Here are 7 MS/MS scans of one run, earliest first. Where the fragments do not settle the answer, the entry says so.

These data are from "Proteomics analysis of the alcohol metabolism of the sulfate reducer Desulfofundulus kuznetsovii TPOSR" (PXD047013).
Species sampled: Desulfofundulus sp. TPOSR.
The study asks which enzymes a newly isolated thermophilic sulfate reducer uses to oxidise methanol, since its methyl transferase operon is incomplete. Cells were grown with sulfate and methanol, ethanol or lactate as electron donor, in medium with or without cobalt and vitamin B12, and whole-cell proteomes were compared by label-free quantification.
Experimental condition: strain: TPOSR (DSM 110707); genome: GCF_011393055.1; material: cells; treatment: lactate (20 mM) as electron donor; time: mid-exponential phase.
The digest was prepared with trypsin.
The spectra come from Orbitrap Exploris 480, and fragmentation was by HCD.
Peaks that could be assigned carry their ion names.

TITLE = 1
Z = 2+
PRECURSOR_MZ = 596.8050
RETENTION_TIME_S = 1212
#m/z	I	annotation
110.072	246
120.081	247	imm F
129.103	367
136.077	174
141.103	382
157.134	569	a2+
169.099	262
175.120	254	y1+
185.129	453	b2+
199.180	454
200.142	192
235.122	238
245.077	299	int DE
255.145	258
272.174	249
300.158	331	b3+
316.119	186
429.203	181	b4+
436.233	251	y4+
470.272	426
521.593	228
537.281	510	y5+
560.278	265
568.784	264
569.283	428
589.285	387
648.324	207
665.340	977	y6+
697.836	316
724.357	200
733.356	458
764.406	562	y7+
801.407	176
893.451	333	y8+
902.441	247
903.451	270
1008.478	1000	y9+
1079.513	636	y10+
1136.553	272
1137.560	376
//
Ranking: {"IADEVQTGFGR": "firm, 99%"}

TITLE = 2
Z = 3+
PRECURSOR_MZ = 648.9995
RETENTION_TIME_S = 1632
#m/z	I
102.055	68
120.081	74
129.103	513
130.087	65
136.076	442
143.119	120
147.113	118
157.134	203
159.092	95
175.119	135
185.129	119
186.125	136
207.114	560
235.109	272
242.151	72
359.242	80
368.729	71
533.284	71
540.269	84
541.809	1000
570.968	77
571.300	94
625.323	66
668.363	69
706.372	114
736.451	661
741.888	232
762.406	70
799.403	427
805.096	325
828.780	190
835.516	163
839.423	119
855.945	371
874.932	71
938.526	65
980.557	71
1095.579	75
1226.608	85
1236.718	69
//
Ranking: unassigned

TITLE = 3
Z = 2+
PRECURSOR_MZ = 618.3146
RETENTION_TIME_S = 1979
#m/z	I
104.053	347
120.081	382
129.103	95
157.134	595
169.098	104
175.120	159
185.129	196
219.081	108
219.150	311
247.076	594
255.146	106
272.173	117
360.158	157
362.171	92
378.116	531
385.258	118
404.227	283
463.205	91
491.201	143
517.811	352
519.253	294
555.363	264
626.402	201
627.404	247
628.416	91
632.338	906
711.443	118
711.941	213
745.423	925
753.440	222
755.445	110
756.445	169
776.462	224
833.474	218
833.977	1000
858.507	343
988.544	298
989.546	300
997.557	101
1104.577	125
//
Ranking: unknown

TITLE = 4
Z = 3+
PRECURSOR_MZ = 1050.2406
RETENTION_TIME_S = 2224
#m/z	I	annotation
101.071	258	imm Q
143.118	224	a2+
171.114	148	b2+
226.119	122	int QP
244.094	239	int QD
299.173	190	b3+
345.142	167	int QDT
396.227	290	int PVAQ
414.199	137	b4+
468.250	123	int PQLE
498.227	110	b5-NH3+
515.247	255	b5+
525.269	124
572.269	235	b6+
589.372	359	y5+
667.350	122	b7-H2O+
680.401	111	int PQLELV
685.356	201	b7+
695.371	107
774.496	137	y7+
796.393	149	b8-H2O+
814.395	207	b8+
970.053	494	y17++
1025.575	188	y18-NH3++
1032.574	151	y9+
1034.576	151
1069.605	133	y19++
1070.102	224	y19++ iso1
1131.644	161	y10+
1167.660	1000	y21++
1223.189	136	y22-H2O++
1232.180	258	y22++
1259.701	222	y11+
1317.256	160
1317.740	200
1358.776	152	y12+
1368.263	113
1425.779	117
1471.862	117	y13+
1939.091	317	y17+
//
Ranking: {"AVQDTGIEPVAQPQLELVQVEEGKPVVFK via the M+1 peak": "good, 90%"}

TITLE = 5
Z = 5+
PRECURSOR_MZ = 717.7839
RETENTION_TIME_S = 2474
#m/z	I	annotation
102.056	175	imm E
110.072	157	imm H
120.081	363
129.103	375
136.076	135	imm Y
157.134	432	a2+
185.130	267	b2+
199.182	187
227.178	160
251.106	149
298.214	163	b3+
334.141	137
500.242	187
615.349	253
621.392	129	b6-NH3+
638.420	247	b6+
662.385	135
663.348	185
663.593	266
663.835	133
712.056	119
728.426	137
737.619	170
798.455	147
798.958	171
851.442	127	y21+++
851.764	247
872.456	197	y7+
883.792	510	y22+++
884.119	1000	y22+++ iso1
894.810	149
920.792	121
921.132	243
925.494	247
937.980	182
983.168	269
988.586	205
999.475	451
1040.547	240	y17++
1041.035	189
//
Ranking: {"AIIILNPAEPPIMMHNTIYTLVEHPDEDKIR via the M+1 peak": "tentative, 55%", "something unlisted": "tentative, 45%"}

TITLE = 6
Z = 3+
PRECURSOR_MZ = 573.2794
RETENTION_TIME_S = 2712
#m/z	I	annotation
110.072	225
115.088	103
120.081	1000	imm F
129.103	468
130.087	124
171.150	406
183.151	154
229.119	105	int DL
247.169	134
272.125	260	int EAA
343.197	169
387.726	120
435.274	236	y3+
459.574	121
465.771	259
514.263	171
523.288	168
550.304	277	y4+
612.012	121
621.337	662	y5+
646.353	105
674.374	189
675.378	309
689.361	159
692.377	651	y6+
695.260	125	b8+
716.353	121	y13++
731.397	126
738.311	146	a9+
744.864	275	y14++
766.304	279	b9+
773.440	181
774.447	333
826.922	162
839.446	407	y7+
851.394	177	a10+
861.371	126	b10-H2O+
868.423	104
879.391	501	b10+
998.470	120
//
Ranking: {"AGTGGEEAALFAADLFR, carrying a sodium ion in place of a proton (+21.982 Da) at an undetermined site": "good, 90%"}

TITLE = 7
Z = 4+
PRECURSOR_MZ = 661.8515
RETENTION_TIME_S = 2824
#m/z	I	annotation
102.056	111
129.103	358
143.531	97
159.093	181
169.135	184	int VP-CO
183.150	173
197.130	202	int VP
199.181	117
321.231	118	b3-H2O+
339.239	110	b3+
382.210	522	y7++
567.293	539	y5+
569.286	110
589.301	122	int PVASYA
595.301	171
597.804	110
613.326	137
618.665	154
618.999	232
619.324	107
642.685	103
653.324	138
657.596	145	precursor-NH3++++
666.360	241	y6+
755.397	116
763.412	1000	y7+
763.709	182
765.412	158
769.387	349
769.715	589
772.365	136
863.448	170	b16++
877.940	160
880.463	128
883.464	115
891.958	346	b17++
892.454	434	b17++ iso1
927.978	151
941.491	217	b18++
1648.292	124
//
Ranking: {"KPIPPILEDLAQTVGDGVPVASYAR with a potassium ion in place of a proton (+37.956 Da) (unlocalised)": "tentative, 40%", "something unlisted": "tentative, 60%"}